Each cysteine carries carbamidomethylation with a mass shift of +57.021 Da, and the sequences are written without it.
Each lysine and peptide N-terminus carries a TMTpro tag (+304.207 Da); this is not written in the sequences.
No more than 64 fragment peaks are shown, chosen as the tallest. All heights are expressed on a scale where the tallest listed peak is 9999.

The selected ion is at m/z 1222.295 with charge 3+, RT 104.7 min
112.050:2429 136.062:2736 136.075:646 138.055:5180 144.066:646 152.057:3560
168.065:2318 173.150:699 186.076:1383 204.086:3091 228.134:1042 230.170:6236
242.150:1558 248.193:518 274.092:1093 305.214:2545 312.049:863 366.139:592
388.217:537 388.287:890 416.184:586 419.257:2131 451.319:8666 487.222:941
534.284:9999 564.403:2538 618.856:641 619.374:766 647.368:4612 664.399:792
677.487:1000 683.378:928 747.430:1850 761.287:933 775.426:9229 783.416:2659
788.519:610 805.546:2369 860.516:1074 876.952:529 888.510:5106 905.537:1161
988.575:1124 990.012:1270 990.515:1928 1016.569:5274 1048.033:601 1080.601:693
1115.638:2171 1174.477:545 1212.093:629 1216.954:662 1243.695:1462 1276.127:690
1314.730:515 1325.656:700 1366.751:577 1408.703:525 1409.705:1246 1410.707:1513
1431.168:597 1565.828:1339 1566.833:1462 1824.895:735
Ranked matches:
* NDLQLQVQAEQDNLADAEERCDQLIK - firm
Formula: C141[13C]14H256N40[15N]4O55S; Theoretical neutral mass: 3663.8659 Da; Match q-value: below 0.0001; Organism: Homo sapiens; Stretches of unproven order: E10-D12, N13-D16, A17-E18, C21-D22
Fragment assignments: 228.13 internal-QV, 242.15 internal-LQ, 305.21 intact tag, 419.26 b1, 451.32 y1, 534.28 b2, 564.40 y2, 618.86 y7(2+), 619.37 a3, 647.37 b3, 677.49 y3, 683.38 y8(2+), 747.43 a4, 775.43 b4, 783.42 y10(2+), 788.52 y4-NH3, 805.55 y4, 860.52 a5, 888.51 b5, 988.58 a6, 990.01 y14(2+), 990.52 y14(2+) M+1, 1016.57 b6, 1080.60 y6, 1115.64 b7, 1243.70 b8, 1314.73 b9, 1565.83 y10, 1566.83 y10 M+1

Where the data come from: This one is from Homo sapiens. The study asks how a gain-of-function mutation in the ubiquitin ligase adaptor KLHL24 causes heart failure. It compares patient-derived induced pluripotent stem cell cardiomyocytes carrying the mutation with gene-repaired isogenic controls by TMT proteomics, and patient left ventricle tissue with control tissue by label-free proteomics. Protease used: trypsin. The spectra come from Orbitrap Exploris 480, and fragmentation was by HCD.